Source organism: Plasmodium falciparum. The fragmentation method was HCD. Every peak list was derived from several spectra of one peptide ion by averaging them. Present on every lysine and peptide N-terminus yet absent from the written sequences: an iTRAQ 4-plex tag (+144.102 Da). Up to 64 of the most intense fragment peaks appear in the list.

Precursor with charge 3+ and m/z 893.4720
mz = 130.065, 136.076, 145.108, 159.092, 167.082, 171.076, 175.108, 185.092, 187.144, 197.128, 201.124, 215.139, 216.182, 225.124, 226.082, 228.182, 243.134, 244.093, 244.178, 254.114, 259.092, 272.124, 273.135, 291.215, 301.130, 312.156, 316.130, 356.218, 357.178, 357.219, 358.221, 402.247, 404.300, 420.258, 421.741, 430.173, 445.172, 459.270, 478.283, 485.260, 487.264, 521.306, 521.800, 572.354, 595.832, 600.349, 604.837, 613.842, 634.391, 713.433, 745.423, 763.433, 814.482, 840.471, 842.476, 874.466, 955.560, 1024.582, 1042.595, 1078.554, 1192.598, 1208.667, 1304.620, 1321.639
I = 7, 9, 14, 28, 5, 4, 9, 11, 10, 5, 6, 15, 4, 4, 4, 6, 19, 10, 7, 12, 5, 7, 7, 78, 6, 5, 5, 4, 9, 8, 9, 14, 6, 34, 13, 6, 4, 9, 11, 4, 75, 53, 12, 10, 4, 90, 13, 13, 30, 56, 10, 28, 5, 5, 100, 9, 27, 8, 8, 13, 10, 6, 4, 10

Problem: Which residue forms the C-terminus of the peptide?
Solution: Lysine (K)

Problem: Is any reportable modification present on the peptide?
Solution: No reportable modification.

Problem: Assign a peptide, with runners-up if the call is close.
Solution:
* VNEILELSTTIENWEELTEK - 0.99

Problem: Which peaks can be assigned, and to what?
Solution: 145.11 whole tag, 159.09 imm(W), 187.14 int TI-CO, 197.13 int TI-H2O, 201.12 int LS, 215.14 int TI, 216.18 a1, 225.12 int EI-H2O, 226.08 int NE-H2O, 243.13 int EI, 244.09 int NE, 244.18 b1, 259.09 int EE, 273.14 int NW-CO, 291.22 y1, 301.13 int NW, 316.13 int WE, 356.22 int EIL, 357.18 int NEI, 358.22 b2, 402.25 y2-H2O, 420.26 y2, 430.17 int ENW, 445.17 int WEE, 459.27 a3, 485.26 int EILE, 487.26 b3, 521.31 y3, 572.35 a4, 600.35 b4, 634.39 y4, 713.43 b5, 745.42 y5-H2O, 763.43 y5, 814.48 a6, 842.48 b6, 874.47 y6-H2O, 955.56 b7, 1024.58 b8-H2O, 1042.60 b8, 1078.55 y7, 1192.60 y8, 1304.62 y9-NH3, 1321.64 y9

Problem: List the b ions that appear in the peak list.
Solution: b1, b2, b3, b4, b5, b6, b7 and b8.

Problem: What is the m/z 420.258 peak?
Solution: m/z 420.258 = y2; the last 2 residues (EK), charge 1+.